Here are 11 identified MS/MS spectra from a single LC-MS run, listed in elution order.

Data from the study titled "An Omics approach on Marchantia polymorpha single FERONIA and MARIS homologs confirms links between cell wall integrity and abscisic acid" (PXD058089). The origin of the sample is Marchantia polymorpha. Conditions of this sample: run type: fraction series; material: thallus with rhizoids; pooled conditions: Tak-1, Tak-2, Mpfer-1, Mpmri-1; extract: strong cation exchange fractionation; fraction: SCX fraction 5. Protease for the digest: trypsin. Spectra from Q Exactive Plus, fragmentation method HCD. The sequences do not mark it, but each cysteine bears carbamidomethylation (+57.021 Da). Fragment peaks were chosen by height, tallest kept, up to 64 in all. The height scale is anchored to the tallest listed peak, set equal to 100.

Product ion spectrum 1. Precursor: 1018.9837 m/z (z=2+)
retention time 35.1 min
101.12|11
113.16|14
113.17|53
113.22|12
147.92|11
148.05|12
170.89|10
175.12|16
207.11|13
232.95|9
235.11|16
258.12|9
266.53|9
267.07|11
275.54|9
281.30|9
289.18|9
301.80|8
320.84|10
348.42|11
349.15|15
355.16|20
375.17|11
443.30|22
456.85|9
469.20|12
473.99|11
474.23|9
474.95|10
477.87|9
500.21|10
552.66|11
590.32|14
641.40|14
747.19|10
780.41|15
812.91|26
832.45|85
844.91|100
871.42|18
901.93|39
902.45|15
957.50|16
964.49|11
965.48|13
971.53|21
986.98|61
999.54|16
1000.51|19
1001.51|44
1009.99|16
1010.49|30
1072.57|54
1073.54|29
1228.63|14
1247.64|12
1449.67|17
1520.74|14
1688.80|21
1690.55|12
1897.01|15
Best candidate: AYNPAADSTM(ox)GAETPTPAKK
Assignment confidence: 0.90
Ion assignments: 844.91 is y17^2, 986.98 is parent-64^2, 901.93 is y18^2, 1010.49 is parent-17^2, 812.91 is y17-64^2, 443.30 is y4, 1688.80 is y17, 355.16 is int PAAD, 1449.67 is y14, 235.11 is b2, 999.54 is y10, 1009.99 is parent-18^2, 349.15 is b3, 641.40 is y6, 1520.74 is y15, 207.11 is a2, 1247.64 is y12, 375.17 is int YNP, 500.21 is b5-17

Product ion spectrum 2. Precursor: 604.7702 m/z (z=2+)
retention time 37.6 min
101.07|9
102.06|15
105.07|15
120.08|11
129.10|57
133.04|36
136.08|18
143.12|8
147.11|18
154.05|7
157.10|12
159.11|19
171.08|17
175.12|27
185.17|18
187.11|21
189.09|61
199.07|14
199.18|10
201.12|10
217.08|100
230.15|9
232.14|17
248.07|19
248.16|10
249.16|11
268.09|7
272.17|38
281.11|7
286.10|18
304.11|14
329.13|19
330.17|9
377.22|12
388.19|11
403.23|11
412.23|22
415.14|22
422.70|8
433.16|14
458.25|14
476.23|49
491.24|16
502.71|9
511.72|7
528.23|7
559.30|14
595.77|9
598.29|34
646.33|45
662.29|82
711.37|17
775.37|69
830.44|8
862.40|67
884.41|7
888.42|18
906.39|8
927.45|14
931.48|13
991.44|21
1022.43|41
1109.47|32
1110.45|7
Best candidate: VSCSESTWPR
Assignment confidence: 0.99
Ion assignments: 775.37 is y6, 862.40 is y7, 646.33 is y5, 1022.43 is y8, 272.17 is y2, 133.04 is immonium C(cam), 1109.47 is y9, 175.12 is y1, 187.11 is b2, 159.11 is a2, 329.13 is b3-18, 286.10 is int SES-18, 102.06 is immonium E, 304.11 is int SES, 559.30 is y4, 458.25 is y3, 388.19 is y6^2, 502.71 is y8-18^2, 595.77 is parent-18^2, 422.70 is y7-18^2, 511.72 is y8^2

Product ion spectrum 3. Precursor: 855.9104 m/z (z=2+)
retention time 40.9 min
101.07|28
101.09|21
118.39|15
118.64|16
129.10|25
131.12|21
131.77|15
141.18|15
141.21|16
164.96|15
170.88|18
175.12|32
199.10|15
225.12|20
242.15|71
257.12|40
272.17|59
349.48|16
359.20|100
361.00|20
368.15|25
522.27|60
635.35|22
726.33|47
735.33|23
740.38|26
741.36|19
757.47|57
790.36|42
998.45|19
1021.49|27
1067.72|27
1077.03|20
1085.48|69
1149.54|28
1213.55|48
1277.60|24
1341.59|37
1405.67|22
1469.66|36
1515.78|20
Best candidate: LQQQQSSEM(ox)IYSPR
Assignment confidence: 0.99
Ion assignments: 359.20 is y3, 242.15 is b2, 1085.48 is y9, 522.27 is y4, 272.17 is y2, 1213.55 is y10, 726.33 is y12-18^2, 790.36 is y13-18^2, 257.12 is int QQ, 1341.59 is y11, 1469.66 is y12, 175.12 is y1, 101.07 is immonium Q, 1021.49 is y9-64, 1277.60 is y11-64, 735.33 is y12^2, 635.35 is y5, 1405.67 is y12-64, 225.12 is b2-17, 998.45 is y8

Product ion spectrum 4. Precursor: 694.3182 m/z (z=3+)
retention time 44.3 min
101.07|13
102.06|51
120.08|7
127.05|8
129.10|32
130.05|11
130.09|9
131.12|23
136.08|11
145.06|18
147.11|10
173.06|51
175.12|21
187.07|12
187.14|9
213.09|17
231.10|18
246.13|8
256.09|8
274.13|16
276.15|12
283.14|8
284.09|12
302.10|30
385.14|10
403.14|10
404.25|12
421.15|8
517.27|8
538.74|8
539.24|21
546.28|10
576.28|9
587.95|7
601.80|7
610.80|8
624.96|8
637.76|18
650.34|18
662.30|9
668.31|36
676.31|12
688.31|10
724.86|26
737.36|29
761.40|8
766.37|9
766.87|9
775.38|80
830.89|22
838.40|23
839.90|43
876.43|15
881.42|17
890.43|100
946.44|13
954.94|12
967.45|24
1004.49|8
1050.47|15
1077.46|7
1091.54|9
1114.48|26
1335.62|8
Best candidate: DGETETLDESKDEVEKEK
Assignment confidence: 0.99
Ion assignments: 890.43 is y15^2, 775.38 is y13^2, 102.06 is immonium E, 173.06 is b2, 839.90 is y14^2, 668.31 is y11^2, 129.10 is y1-18, 302.10 is b3, 724.86 is y12^2, 830.89 is y14-18^2, 231.10 is int ET, 145.06 is a2, 213.09 is int ET-18, 881.42 is y15-18^2, 876.43 is y7, 946.44 is y16-17^2, 954.94 is y16^2, 276.15 is y2, 187.07 is int GE, 404.25 is y3, 284.09 is b3-18, 688.31 is parent-18^3, 147.11 is y1, 385.14 is b4-18, 403.14 is b4, 546.28 is y9^2, 766.87 is y13-17^2, 1091.54 is y9, 130.09 is y1-17, 766.37 is y13-18^2, 761.40 is y6, 610.80 is y10^2, 1335.62 is y11, 601.80 is y10-18^2
Likely co-fragmented peptide: LCM(ox)ETGYNLDR/2 at m/z 694.30, with 175.12 is y1, 421.15 is b3, 517.27 is y4, 737.36 is y6, 838.40 is y7, 967.45 is y8, 1114.48 is y9

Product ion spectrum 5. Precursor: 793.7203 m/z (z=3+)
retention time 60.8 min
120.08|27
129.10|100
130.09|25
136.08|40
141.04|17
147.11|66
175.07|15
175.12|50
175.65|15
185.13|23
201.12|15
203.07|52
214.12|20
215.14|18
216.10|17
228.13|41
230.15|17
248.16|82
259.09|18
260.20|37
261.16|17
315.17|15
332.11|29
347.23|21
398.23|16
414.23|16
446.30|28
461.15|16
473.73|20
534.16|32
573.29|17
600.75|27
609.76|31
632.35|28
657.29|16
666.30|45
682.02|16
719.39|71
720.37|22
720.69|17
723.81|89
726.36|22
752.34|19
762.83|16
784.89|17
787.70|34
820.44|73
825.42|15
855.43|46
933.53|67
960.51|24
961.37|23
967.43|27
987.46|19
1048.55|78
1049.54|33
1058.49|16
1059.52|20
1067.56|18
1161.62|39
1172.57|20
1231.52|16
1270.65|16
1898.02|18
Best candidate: SDEENKEEKELDLTSADVVTK
Assignment confidence: 0.99
Ion assignments: 129.10 is y1-18, 723.81 is b12^2, 248.16 is y2, 1048.55 is y10, 820.44 is y8, 719.39 is y7, 933.53 is y9, 147.11 is y1, 203.07 is b2, 666.30 is b11^2, 1161.62 is y11, 787.70 is parent-18^3, 609.76 is b10^2, 332.11 is b3, 632.35 is y6, 446.30 is y4, 600.75 is b10-18^2, 967.43 is b17^2, 130.09 is y1-17, 961.37 is b8, 726.36 is y19^3, 347.23 is y3, 215.14 is y4-17^2, 259.09 is int EE, 230.15 is y2-18, 657.29 is b11-18^2, 461.15 is b4, 175.07 is a2, 201.12 is int VT

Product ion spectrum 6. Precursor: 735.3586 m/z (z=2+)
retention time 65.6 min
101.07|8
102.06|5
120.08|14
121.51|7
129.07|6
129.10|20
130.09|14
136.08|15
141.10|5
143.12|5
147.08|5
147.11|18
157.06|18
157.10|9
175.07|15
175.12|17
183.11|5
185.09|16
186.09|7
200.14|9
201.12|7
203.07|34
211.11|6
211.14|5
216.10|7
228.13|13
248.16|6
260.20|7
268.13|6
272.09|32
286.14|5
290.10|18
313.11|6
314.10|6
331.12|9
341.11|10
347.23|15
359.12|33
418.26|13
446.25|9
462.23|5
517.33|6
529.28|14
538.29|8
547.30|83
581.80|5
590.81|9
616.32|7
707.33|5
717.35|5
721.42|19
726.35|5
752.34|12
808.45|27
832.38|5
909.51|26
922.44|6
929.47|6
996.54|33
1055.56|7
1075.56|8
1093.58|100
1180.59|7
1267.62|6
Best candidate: SDSSPSTSGFVASLK
Assignment confidence: 0.99
Ion assignments: 1093.58 is y11, 547.30 is y11^2, 203.07 is b2, 996.54 is y10, 359.12 is b4-18, 272.09 is b3-18, 808.45 is y8, 909.51 is y9, 129.10 is y1-18, 721.42 is y7, 147.11 is y1, 290.10 is b3, 185.09 is int SP, 347.23 is y3, 175.07 is a2, 130.09 is y1-17, 120.08 is immonium F, 418.26 is y4, 157.10 is int SP-28, 590.81 is y12^2, 446.25 is y9-18^2, 538.29 is y11-18^2, 260.20 is y2, 201.12 is int SL, 517.33 is y5, 268.13 is int PST-18, 183.11 is int SL-18, 726.35 is parent-18^2, 286.14 is int PST, 581.80 is y12-18^2

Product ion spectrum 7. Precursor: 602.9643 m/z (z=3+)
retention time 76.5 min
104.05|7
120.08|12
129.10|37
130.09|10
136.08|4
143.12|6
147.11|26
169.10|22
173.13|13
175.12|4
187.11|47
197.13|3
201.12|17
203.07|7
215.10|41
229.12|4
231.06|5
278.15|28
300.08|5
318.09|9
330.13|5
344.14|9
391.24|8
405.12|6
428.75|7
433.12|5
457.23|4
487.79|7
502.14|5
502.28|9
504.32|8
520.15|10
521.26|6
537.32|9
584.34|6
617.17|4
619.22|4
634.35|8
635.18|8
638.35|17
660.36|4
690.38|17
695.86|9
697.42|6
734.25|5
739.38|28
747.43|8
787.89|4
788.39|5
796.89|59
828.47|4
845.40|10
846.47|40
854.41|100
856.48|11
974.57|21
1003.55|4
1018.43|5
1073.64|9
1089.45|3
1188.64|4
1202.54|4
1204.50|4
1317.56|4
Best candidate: VDDSDSDVKGVGELLMK
Assignment confidence: 0.99
Ion assignments: 854.41 is y16^2, 796.89 is y15^2, 187.11 is a2, 215.10 is b2, 846.47 is y8, 129.10 is y1-18, 739.38 is y14^2, 278.15 is y2, 147.11 is y1, 974.57 is y9, 690.38 is y6, 638.35 is y12^2, 845.40 is y16-18^2, 130.09 is y1-17, 537.32 is y10^2, 1073.64 is y10, 695.86 is y13^2, 318.09 is int DDS, 504.32 is y4, 391.24 is y3, 104.05 is immonium M, 487.79 is y9^2, 203.07 is int DS, 405.12 is int DSDS, 330.13 is b3, 433.12 is int DDSD, 734.25 is b7, 1018.43 is b10, 788.39 is y15-18^2 isotope, 300.08 is int DDS-18, 231.06 is int DD, 787.89 is y15-18^2, 828.47 is y8-18, 619.22 is b6

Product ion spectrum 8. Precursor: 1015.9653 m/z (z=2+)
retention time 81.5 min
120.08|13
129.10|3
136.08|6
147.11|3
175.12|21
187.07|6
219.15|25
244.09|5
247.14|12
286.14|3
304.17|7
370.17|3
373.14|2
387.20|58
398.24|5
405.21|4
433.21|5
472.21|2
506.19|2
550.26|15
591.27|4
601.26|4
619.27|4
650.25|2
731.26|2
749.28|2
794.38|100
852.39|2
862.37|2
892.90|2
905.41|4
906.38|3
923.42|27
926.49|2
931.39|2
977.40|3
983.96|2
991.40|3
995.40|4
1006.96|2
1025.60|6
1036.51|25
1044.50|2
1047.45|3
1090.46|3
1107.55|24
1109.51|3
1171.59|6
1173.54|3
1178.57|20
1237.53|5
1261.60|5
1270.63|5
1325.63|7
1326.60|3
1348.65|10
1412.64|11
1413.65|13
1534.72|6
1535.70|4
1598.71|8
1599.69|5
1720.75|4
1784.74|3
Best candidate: FVGEGESM(ox)AALEPFYPDR
Assignment confidence: 0.99
Ion assignments: 794.38 is y6, 387.20 is y3, 923.42 is y7, 219.15 is a2, 1036.51 is y8, 1107.55 is y9, 175.12 is y1, 1178.57 is y10, 550.26 is y4, 120.08 is immonium F, 1413.65 is y12 isotope, 247.14 is b2, 1412.64 is y12, 1348.65 is y12-64, 1598.71 is y14, 304.17 is b3, 1325.63 is y11, 187.07 is int GE, 136.08 is immonium Y, 1534.72 is y14-64, 244.09 is int GEG, 433.21 is b4, 1237.53 is b12, 601.26 is b6-18, 905.41 is y7-18, 619.27 is b6, 405.21 is a4, 370.17 is y3-17, 286.14 is int VGE, 1173.54 is b12-64, 977.40 is b10-18, 373.14 is int GEGE, 983.96 is parent-64^2, 1044.50 is b11-64, 892.90 is y16^2, 1006.96 is parent-18^2

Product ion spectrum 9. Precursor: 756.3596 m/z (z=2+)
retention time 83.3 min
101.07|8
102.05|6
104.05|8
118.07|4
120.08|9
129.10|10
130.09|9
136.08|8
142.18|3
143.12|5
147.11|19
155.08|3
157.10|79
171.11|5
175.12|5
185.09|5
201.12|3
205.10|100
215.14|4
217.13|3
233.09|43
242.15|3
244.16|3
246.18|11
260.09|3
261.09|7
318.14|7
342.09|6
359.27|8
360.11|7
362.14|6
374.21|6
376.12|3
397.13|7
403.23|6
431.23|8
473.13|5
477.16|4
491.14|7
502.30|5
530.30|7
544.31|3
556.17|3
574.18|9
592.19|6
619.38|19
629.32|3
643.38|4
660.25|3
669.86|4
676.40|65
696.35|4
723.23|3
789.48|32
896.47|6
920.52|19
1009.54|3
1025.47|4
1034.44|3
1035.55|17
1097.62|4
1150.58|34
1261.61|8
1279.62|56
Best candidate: TMEDDMLGPYLVK
Assignment confidence: 0.99
Ion assignments: 205.10 is a2, 676.40 is y6, 1279.62 is y11, 233.09 is b2, 1150.58 is y10, 789.48 is y7, 147.11 is y1, 619.38 is y5, 920.52 is y8, 1035.55 is y9, 246.18 is y2, 129.10 is y1-18, 574.18 is b5-18, 130.09 is y1-17, 1261.61 is y11-18, 104.05 is immonium M, 136.08 is immonium Y, 431.23 is int LGPY, 359.27 is y3, 360.11 is int EDD, 491.14 is int MEDD, 318.14 is int GPY, 261.09 is int ME, 362.14 is b3, 374.21 is int PYL, 592.19 is b5, 102.05 is immonium E, 342.09 is int EDD-18, 143.12 is int LG-28, 171.11 is int LG, 477.16 is b4, 155.08 is int GP, 723.23 is b6, 376.12 is int MED

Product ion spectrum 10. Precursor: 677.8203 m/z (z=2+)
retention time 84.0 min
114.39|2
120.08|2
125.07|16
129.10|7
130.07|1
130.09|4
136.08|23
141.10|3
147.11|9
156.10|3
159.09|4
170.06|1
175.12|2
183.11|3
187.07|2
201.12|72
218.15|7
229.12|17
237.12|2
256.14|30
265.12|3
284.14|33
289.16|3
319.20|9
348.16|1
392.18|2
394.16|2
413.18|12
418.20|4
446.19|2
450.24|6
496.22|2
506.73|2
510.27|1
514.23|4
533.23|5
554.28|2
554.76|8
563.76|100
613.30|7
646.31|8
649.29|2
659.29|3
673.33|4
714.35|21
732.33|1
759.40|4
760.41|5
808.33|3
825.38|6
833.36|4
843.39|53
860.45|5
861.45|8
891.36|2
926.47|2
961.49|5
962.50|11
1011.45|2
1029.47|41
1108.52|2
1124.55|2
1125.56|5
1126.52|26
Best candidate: DIPWETYMTAK
Assignment confidence: 0.99
Ion assignments: 563.76 is y9^2, 201.12 is a2, 843.39 is y7, 1029.47 is y8, 284.14 is int PW, 256.14 is int PW-28, 1126.52 is y9, 136.08 is immonium Y, 714.35 is y6, 229.12 is b2, 413.18 is int PWE, 319.20 is y3, 147.11 is y1, 554.76 is y9-18^2, 218.15 is y2, 613.30 is y5, 129.10 is y1-18, 825.38 is y7-18, 450.24 is y4, 159.09 is immonium W, 514.23 is int PWET, 130.09 is y1-17, 808.33 is int PWETYM, 265.12 is int TY, 506.73 is y8-17^2, 1011.45 is y8-18, 1108.52 is y9-18, 237.12 is int TY-28, 394.16 is int ETY
Likely co-fragmented peptide: DLYTTLLDENR/2 at m/z 676.84, with 175.12 is y1, 289.16 is y2, 392.18 is b3, 418.20 is y3, 533.23 is y4, 646.31 is y5, 759.40 is y6, 860.45 is y7, 961.49 is y8, 1124.55 is y9

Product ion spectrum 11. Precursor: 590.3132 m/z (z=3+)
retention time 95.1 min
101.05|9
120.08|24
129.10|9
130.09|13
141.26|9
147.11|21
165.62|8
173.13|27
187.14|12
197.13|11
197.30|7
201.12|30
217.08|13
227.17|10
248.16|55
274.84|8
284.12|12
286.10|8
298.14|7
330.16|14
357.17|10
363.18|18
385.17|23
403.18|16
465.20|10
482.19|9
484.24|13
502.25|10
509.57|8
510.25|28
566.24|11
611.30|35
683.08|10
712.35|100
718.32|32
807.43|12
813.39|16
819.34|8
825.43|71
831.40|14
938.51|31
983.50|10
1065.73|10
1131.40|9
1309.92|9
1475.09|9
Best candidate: VTDSVTDLLITTFDTK
Assignment confidence: 0.99
Ion assignments: 712.35 is y6, 825.43 is y7, 248.16 is y2, 611.30 is y5, 718.32 is b7, 938.51 is y8, 201.12 is b2, 510.25 is y4, 173.13 is a2, 120.08 is immonium F, 385.17 is b4-18, 147.11 is y1, 363.18 is y3, 403.18 is b4, 813.39 is b8-18, 831.40 is b8, 330.16 is int TDL, 484.24 is b5-18, 217.08 is int TD, 130.09 is y1-17, 807.43 is y7-18, 465.20 is int TTFD, 227.17 is int LL, 502.25 is b5, 129.10 is y1-18, 298.14 is b3-18